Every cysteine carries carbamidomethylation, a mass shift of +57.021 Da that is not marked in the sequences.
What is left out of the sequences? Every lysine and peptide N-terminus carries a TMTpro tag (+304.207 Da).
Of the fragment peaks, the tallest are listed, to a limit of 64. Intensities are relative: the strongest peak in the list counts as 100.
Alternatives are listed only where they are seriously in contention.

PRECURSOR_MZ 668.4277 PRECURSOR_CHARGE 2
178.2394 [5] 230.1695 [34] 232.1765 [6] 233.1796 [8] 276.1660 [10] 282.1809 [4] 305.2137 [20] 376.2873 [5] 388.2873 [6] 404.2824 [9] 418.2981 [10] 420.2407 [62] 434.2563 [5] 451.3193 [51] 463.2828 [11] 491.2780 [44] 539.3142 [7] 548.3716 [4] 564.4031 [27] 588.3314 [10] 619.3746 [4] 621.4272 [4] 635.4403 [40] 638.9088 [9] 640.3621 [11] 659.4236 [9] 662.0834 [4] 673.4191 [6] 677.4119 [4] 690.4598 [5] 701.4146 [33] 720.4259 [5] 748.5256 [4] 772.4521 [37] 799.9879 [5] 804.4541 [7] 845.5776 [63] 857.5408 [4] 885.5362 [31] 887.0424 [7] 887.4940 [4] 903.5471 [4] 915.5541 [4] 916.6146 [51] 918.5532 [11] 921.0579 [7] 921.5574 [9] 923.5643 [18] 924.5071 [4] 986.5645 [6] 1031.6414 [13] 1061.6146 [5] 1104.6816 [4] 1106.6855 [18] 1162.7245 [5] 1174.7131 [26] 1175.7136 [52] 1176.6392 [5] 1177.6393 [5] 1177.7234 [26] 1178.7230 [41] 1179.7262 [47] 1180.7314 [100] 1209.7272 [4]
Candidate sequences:
* DAPIALK (confidence 99%)
Formula: C49[13C]14H108N10[15N]4O16
Error: -0.8 ppm
Cleavages seen: 6 of 6
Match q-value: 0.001
Protein match: FAST kinase domain-containing protein 2, mitochondrial (FASTKD2, Q9NYY8)
Interpreted peaks: [(451.3193, "y1"), (564.4031, "y2"), (635.4403, "y3"), (748.5256, "y4"), (845.5776, "y5"), (916.6146, "y6"), (420.2407, "b1"), (491.2780, "b2"), (588.3314, "b3"), (701.4146, "b4"), (772.4521, "b5"), (885.5362, "b6"), (463.2828, "a2"), (673.4191, "a4"), (857.5408, "a6"), (659.4236, "parent-H2O++"), (282.1809, "int API"), (305.2137, "intact tag")]

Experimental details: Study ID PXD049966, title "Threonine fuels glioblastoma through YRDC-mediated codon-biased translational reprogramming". This one is from Homo sapiens. Experimental condition: strain: GSC456; material: glioblastoma stem cells; health: glioblastoma; fraction: 04. Cleavage enzyme: trypsin. Fragmentation was carried out by HCD, with Orbitrap Fusion Lumos as the instrument.